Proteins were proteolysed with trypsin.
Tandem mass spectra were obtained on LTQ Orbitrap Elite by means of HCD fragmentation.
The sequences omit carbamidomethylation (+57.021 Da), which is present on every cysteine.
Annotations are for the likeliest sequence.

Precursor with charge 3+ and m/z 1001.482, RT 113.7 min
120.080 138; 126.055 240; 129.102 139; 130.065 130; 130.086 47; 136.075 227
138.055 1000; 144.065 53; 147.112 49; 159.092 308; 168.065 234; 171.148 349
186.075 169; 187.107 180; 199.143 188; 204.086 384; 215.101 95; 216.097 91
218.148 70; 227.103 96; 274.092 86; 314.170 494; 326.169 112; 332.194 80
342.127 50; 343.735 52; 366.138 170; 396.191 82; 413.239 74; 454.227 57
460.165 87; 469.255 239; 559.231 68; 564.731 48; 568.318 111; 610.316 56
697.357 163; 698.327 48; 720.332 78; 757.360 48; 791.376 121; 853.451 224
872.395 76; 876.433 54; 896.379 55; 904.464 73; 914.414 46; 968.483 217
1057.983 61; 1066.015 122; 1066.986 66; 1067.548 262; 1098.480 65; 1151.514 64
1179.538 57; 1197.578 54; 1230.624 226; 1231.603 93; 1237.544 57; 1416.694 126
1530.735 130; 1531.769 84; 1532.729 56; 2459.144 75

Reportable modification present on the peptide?
No, none.

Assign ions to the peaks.
y1 (147.112), y2 (218.148), y3 (332.194), y4 (469.255), y5 (568.318), y6 (697.357), y8 (853.451), y9 (968.483), y10 (1067.548), y11 (1230.624), y12 (1416.694), y13 (1530.735), y18^2 (1066.015), b2 (199.143), b3 (314.170), b4 (413.239), b7 (757.360), b8 (872.395), b10 (1098.480), b11 (1197.578), y1-18 (129.102), y1-17 (130.086), b6-18 (610.316), b11-18 (1179.538), a2 (171.148), internal-VS (187.107), internal-VD (215.101), internal-SQ (216.097), internal-PE (227.103), internal-PEV (326.169), internal-EDP (342.127), internal-PEVQ (454.227), internal-SQED (460.165), imm. F (120.080), imm. Y (136.075), imm. W (159.092)

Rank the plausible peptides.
{"VVDVSQEDPEVQFNWYVDGVEVHNAK": "99%"}

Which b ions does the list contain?
b2, b3, b4, b7, b8, b10 and b11.

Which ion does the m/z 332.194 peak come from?
The signal at m/z 332.194 is annotated y3: the last 3 residues (NAK), charge 1+.

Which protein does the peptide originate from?
Immunoglobulin heavy constant gamma 4 (IGHG4, P01861), residues 143 to 168.

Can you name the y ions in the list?
y1, y2, y3, y4, y5, y6, y8, y9, y10, y11, y12, y13 and y18.